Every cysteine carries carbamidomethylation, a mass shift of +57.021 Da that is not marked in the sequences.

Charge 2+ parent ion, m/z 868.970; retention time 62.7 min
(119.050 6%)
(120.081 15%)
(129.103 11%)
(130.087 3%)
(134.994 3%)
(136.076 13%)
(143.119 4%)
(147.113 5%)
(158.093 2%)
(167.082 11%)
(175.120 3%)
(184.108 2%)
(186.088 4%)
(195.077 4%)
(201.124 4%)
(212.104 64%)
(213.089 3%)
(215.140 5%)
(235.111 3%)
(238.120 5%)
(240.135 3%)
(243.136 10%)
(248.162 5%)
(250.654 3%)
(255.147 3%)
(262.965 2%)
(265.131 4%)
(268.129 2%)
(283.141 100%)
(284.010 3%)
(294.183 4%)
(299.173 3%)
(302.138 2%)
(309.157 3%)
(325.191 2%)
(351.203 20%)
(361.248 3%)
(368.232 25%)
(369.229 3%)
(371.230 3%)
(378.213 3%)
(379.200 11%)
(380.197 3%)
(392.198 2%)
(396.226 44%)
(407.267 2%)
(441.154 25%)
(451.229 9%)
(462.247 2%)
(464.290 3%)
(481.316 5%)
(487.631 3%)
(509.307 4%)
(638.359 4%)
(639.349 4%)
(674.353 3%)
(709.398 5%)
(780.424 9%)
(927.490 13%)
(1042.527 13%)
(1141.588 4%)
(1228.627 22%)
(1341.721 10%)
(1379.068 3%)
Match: PNALISVDFAANYLTK, probability 99%
Mods: none | Chemical formula: C80H125N19O24 | Bonds covered: 13 of 15 | Taxon: Homo sapiens | Measured neutral mass: 1735.925 Da
Ion assignments:
120.08,imm. F
129.10,y1-H2O
130.09,y1-NH3
136.08,imm. Y
147.11,y1
158.09,int NA-CO
184.11,a2
186.09,int NA
195.08,b2-NH3
201.12,int IS
212.10,b2
215.14,int LT
248.16,y2
255.15,a3
265.13,b3-H2O
283.14,b3
299.17,int NAL
302.14,int SVD
361.25,y3
368.23,a4
378.21,b4-H2O
379.20,b4-NH3
396.23,b4
481.32,a5
509.31,b5
638.36,y5
709.40,y6
780.42,y7
927.49,y8
1042.53,y9
1141.59,y10
1228.63,y11
1341.72,y12

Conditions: Species of origin: Homo sapiens. Fragmentation by HCD.